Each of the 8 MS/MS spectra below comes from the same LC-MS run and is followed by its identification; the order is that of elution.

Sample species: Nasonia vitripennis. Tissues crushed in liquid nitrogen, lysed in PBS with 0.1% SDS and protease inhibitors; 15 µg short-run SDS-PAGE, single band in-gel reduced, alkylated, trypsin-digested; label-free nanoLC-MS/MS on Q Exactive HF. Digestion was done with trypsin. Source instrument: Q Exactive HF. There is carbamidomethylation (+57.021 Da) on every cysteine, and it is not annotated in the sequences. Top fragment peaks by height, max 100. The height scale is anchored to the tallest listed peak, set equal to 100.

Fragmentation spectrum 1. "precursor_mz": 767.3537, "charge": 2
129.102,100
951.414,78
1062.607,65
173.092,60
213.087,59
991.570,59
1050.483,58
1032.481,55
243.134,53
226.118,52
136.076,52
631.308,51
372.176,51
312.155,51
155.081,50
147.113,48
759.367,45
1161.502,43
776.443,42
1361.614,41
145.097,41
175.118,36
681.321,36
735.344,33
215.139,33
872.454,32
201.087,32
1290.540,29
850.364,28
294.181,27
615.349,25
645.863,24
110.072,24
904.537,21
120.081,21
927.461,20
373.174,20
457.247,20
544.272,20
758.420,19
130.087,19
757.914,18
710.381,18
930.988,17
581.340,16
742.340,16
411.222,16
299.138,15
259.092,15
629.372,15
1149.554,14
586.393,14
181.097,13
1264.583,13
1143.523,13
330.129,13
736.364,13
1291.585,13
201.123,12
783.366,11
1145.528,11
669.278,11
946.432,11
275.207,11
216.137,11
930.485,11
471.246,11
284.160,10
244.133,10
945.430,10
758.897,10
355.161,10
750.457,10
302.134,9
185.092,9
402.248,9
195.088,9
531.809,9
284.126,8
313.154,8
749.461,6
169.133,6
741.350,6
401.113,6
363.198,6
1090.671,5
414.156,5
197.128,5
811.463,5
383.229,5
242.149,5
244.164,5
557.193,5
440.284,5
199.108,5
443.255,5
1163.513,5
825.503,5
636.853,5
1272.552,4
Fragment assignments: 147.113 y(1) | 294.181 y(2) | 457.247 y(3) | 544.272 y(4) | 631.308 y(5) | 759.367 y(6) | 872.454 y(7) | 1032.481 y(8) | 1161.502 y(9) | 1361.614 y(11) | 173.092 b(2) | 244.133 b(3) | 373.174 b(4) | 129.102 y(1)-H2O | 130.087 y(1)-NH3 | 741.350 y(6)-H2O | 742.340 y(6)-NH3 | 1143.523 y(9)-H2O | 1272.552 y(10)-H2O | 155.081 b(2)-H2O | 226.118 b(3)-H2O | 355.161 b(4)-H2O | 145.097 a(2) | 216.137 a(3) | 284.126 internal TAE-H2O | 302.134 internal TAE | 330.129 internal AEE | 120.081 immonium F | 136.076 immonium Y
Top hit: ATAEECLQSSYFK (very likely)
Mods: only the fixed ones
Mass error: +7.3 ppm
Organism: Nasonia vitripennis
Apparently also in the isolation window: LEEVASKFNLQVR (2+, m/z 766.93): 175.118 y(1) | 243.134 b(2) | 372.176 b(3) | 402.248 y(3) | 471.246 b(4) | 629.372 y(5) | 776.443 y(6) | 904.537 y(7) | 991.570 y(8) | 1062.607 y(9)

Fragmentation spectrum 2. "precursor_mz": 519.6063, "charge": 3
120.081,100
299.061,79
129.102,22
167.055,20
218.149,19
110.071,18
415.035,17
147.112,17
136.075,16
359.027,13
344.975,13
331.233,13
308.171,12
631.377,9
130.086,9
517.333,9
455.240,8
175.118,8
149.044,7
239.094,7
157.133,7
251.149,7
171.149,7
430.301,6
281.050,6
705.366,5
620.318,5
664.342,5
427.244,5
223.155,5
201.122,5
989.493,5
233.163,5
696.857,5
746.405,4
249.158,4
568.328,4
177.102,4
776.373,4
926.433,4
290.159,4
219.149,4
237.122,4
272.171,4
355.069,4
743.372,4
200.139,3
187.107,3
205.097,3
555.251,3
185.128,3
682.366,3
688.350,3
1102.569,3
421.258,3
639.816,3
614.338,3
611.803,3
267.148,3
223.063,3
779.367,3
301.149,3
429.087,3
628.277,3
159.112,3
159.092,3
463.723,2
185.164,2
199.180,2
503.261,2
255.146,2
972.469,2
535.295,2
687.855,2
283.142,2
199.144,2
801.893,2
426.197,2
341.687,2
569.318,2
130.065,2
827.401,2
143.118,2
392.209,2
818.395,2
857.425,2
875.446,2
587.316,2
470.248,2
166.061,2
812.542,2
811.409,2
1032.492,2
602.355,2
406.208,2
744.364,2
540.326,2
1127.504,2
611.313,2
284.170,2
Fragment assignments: 147.112 y(1) | 218.149 y(2) | 331.233 y(3) | 430.301 y(4) | 517.333 y(5) | 631.377 y(6) | 746.405 y(7) | 875.446 y(8) | 989.493 y(9) | 1102.569 y(10) | 620.318 y(11)++ | 705.366 y(13)++ | 205.097 b(2) | 455.240 b(4) | 568.328 b(5) | 682.366 b(6) | 341.687 b(6)++ | 811.409 b(7) | 406.208 b(7)++ | 926.433 b(8) | 463.723 b(8)++ | 1127.504 b(10) | 129.102 y(1)-H2O | 130.086 y(1)-NH3 | 200.139 y(2)-H2O | 201.122 y(2)-NH3 | 857.425 y(8)-H2O | 972.469 y(9)-NH3 | 611.313 y(11)-H2O++ | 611.803 y(11)-NH3++ | 555.251 b(10)-H2O++ | 177.102 a(2) | 427.244 a(4) | 540.326 a(5) | 157.133 internal IA-CO | 159.112 internal SV-CO | 185.128 internal IA | 187.107 internal SV | 223.155 internal IH-CO | 251.149 internal IH | 283.142 internal NSV-H2O | 301.149 internal NSV | 308.171 internal GIH | 421.258 internal GIHI | 110.071 immonium H | 120.081 immonium F
Top hit: FGIHINEDNSVIAK (near certain)
Mods: none
Mass error: -1.5 ppm
Organism: Nasonia vitripennis

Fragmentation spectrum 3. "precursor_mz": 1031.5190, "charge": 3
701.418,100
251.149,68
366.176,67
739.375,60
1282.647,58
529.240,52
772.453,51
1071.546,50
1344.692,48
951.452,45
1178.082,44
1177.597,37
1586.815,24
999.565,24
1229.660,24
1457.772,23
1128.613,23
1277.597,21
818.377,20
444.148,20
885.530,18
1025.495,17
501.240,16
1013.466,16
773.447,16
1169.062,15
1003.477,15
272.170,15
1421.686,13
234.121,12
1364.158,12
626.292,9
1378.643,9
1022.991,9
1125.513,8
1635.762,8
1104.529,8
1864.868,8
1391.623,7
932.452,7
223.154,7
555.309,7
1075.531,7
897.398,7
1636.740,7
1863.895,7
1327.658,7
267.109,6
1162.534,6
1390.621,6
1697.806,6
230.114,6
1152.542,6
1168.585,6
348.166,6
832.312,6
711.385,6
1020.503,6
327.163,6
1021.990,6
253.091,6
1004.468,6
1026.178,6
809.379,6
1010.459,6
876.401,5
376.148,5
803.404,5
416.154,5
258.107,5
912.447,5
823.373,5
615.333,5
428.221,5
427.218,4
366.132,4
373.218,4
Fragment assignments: 701.418 y(6) | 772.453 y(7) | 885.530 y(8) | 999.565 y(9) | 1128.613 y(10) | 1229.660 y(11) | 615.333 y(11)++ | 1344.692 y(12) | 1457.772 y(13) | 1586.815 y(14) | 1071.546 y(19)++ | 1177.597 y(21)++ | 1282.647 y(23)++ | 1364.158 y(24)++ | 1421.686 y(25)++ | 251.149 b(2) | 366.176 b(3) | 529.240 b(4) | 626.292 b(5) | 739.375 b(6) | 951.452 b(8) | 1277.597 b(11) | 1378.643 b(12) | 1635.762 b(14) | 818.377 b(14)++ | 1863.895 b(16) | 932.452 b(16)++ | 1104.529 b(19)++ | 1327.658 y(12)-NH3 | 1168.585 y(21)-H2O++ | 1169.062 y(21)-NH3++ | 348.166 b(3)-H2O | 809.379 b(14)-H2O++ | 1152.542 b(20)-NH3++ | 223.154 a(2) | 501.240 a(4) | 1025.495 precursor-H2O+++ | 230.114 internal TQ | 253.091 internal HD | 258.107 internal QE | 327.163 internal PTQ | 376.148 internal DYP | 416.154 internal HDY | 427.218 internal PSEL | 555.309 internal PSELK
Top hit: LHDYPLPDPTQTQEIDTENLAPSELKK (near certain)
Mods: none
Mass error: +0.1 ppm
Organism: Nasonia vitripennis

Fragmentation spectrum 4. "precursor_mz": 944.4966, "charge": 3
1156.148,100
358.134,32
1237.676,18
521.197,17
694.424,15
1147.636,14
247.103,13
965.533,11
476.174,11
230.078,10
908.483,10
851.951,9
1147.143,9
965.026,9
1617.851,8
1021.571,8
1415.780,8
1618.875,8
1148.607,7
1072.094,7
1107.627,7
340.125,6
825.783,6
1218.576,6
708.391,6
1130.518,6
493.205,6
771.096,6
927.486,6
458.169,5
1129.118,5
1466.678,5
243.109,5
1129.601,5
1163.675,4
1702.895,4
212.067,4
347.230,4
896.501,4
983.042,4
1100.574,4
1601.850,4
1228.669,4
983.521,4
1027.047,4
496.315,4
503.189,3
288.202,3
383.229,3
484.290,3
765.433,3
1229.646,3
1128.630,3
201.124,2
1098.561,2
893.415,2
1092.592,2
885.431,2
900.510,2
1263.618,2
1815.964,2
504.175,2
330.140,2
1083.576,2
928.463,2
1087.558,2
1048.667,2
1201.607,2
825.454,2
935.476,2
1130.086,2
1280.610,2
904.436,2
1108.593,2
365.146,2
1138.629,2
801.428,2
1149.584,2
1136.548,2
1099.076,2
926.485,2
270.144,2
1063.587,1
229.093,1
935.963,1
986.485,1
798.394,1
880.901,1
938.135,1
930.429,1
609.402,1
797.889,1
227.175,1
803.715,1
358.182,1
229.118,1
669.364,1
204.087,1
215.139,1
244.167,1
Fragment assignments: 347.230 y(3) | 484.290 y(4) | 694.424 y(6) | 1048.667 y(9) | 1163.675 y(10) | 1415.780 y(12) | 708.391 y(12)++ | 1601.850 y(14) | 801.428 y(14)++ | 1702.895 y(15) | 851.951 y(15)++ | 1815.964 y(16) | 908.483 y(16)++ | 965.026 y(17)++ | 1021.571 y(18)++ | 1072.094 y(19)++ | 1107.627 y(20)++ | 1156.148 y(21)++ | 1237.676 y(22)++ | 230.078 b(3) | 358.134 b(4) | 521.197 b(5) | 1129.601 b(11) | 1063.587 y(19)-NH3++ | 1147.143 y(21)-H2O++ | 1147.636 y(21)-NH3++ | 1228.669 y(22)-H2O++ | 212.067 b(3)-H2O | 340.125 b(4)-H2O | 503.189 b(5)-H2O | 504.175 b(5)-NH3 | 330.140 a(4) | 493.205 a(5) | 201.124 internal SL | 215.139 internal TL | 227.175 internal LL | 243.109 internal GGQ | 270.144 internal PAT | 383.229 internal PATL | 496.315 internal PATLL | 609.402 internal PATLLL | 965.533 y(17)++ isotope
Top hit: DGGQYPATLLLTADHDDRVVPLHSLK (near certain)
Mods: none
Mass error: +2.3 ppm
Organism: Nasonia vitripennis

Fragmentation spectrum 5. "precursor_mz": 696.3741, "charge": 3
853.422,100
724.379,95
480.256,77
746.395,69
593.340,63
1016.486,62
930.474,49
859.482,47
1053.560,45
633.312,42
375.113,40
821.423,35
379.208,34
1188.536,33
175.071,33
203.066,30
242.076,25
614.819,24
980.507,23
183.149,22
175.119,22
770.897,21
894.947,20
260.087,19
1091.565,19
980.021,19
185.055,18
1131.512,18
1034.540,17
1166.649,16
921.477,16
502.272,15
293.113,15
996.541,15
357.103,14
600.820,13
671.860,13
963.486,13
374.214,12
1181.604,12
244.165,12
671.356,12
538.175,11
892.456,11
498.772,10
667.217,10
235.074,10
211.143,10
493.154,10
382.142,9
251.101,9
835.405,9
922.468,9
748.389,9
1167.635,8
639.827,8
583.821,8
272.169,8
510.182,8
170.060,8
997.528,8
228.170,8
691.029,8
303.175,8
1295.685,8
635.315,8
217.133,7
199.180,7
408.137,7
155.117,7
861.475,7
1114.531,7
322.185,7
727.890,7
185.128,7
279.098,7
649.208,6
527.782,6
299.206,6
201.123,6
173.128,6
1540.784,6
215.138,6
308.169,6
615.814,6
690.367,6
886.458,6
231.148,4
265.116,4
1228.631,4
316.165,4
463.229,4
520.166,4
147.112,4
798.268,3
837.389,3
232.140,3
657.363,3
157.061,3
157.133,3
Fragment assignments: 175.119 y(1) | 232.140 y(2) | 303.175 y(3) | 374.214 y(4) | 502.272 y(5) | 633.312 y(6) | 746.395 y(7) | 859.482 y(8) | 996.541 y(9) | 498.772 y(9)++ | 1053.560 y(10) | 1166.649 y(11) | 583.821 y(11)++ | 1295.685 y(12) | 1540.784 y(15) | 770.897 y(15)++ | 821.423 y(16)++ | 894.947 y(17)++ | 930.474 y(18)++ | 228.170 b(2) | 299.206 b(3) | 921.477 b(9) | 1034.540 b(10) | 1091.565 b(11) | 1228.631 b(12) | 614.819 b(12)++ | 671.356 b(13)++ | 639.827 y(12)-NH3++ | 211.143 b(2)-NH3 | 690.367 precursor-H2O+++ | 308.169 internal IGH | 671.860 b(13)++ isotope
Top hit: KVAFTGSTEIGHLIMQAAGR (near certain)
Mods: none
Mass error: +0.5 ppm
Organism: Nasonia vitripennis
Apparently also in the isolation window: DSGDYEMITGFR (2+, m/z 695.80): 203.066 b(2) | 260.087 b(3) | 322.185 y(2) | 375.113 b(4) | 379.208 y(3) | 480.256 y(4) | 538.175 b(5) | 593.340 y(5) | 667.217 b(6) | 724.379 y(6) | 853.422 y(7) | 1016.486 y(8) | 1131.512 y(9) | 1188.536 y(10)

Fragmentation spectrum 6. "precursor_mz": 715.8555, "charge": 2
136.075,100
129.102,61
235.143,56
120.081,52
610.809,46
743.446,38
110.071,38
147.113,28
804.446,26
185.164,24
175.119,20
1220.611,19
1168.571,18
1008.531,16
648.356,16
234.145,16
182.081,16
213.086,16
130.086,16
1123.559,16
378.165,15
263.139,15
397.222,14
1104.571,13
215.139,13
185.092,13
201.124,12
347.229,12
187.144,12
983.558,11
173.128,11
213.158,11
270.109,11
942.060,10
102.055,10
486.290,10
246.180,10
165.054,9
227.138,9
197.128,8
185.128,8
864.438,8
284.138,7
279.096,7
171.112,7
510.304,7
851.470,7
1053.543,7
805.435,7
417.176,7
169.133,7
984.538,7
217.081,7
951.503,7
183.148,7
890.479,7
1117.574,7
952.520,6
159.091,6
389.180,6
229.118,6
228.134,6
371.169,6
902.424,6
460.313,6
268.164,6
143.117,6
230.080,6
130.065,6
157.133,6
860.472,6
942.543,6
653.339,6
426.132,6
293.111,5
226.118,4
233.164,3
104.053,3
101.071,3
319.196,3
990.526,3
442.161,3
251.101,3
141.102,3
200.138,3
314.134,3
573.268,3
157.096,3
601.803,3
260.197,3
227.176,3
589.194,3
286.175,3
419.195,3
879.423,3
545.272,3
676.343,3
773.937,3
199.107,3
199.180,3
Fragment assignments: 147.113 y(1) | 234.145 y(2) | 347.229 y(3) | 460.313 y(4) | 743.446 y(6) | 890.479 y(7) | 1053.543 y(8) | 1168.571 y(9) | 263.139 b(2) | 378.165 b(3) | 129.102 y(1)-H2O | 130.086 y(1)-NH3 | 1104.571 y(9)-CH4SO | 235.143 a(2) | 397.222 internal PWI | 426.132 internal DYM[Oxidation] | 442.161 internal YDY | 510.304 internal PWII | 589.194 internal YDYM[Oxidation] | 104.053 immonium M | 136.075 immonium Y | 159.091 immonium W
Top hit: VYDYM[Oxidation]PWIISK (near certain)
Mods: oxidation on M5
Mass error: +0.9 ppm
Organism: Nasonia vitripennis

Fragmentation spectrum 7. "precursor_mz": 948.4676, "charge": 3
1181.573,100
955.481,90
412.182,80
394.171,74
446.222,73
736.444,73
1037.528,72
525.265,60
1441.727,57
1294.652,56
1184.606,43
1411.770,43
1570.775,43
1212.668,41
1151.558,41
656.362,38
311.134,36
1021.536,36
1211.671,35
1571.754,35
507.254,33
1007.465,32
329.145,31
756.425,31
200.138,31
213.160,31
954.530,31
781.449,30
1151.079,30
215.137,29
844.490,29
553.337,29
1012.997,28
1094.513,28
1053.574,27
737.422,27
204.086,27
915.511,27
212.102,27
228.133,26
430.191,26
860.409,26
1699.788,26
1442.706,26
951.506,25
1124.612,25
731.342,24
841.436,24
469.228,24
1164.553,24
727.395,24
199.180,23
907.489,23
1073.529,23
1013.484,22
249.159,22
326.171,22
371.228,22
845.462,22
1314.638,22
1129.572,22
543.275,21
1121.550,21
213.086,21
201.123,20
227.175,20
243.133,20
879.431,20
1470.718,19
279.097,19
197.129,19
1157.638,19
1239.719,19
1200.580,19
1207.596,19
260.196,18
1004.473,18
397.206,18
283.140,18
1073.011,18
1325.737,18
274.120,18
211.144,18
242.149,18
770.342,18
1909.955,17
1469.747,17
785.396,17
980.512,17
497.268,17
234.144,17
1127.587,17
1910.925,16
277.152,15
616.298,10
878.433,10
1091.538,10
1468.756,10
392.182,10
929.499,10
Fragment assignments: 260.196 y(2) | 736.444 y(6) | 907.489 y(8) | 1021.536 y(9) | 1181.573 y(10) | 1294.652 y(11) | 1441.727 y(12) | 1570.775 y(13) | 1699.788 y(14) | 1909.955 y(16) | 955.481 y(16)++ | 1012.997 y(17)++ | 1094.513 y(18)++ | 1151.079 y(19)++ | 1207.596 y(20)++ | 329.145 b(3) | 430.191 b(4) | 543.275 b(5) | 656.362 b(6) | 1164.553 y(10)-NH3 | 1004.473 y(17)-NH3++ | 311.134 b(3)-H2O | 412.182 b(4)-H2O | 525.265 b(5)-H2O | 1013.484 b(9)-H2O | 326.171 internal DPL | 392.182 internal LYD | 469.228 internal PLEE | 616.298 internal PLEEF
Top hit: EAQTILYDPLEEFICNGNPHEILK (near certain)
Mods: only the fixed ones
Mass error: -1.3 ppm
Organism: Nasonia vitripennis

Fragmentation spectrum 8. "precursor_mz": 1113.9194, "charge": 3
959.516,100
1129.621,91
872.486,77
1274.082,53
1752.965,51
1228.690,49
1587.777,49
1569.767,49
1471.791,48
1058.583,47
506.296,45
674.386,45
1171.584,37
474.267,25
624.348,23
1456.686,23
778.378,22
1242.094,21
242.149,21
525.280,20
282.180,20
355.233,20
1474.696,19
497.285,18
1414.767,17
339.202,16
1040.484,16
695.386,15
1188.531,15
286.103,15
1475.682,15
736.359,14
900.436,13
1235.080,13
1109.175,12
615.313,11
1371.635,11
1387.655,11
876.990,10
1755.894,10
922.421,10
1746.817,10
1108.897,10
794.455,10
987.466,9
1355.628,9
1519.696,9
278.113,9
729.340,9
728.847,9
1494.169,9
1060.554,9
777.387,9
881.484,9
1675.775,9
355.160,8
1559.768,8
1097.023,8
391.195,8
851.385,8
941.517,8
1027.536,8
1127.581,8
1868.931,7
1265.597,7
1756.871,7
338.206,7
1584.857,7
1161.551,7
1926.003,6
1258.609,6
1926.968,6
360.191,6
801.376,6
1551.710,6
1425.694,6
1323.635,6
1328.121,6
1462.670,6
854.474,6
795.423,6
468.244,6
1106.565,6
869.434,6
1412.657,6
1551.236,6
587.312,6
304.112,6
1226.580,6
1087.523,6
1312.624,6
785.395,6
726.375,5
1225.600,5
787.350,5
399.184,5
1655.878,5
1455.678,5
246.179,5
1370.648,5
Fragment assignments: 246.179 y(2) | 506.296 y(4) | 674.386 y(6) | 872.486 y(8) | 959.516 y(9) | 1058.583 y(10) | 1129.621 y(11) | 1228.690 y(12) | 1414.767 y(13) | 1471.791 y(14) | 1752.965 y(17) | 876.990 y(17)++ | 787.350 b(7) | 900.436 b(8) | 987.466 b(9) | 1171.584 b(11) | 1258.609 b(12) | 1387.655 b(13) | 1474.696 b(14) | 1587.777 b(15) | 854.474 y(8)-H2O | 1040.484 b(10)-H2O | 1456.686 b(14)-H2O | 728.847 b(14)-H2O++ | 729.340 b(14)-NH3++ | 1569.767 b(15)-H2O | 869.434 b(17)-H2O++ | 242.149 internal ALG | 282.180 internal IPA | 286.103 internal SES-H2O | 304.112 internal SES | 339.202 internal PALG | 360.191 internal PYV | 525.280 internal PALGW | 624.348 internal PALGWV
Top hit: GSPFFNHLSAISESIPALGWVAVSPTPAPYVK (near certain)
Mods: none
Mass error: +0.7 ppm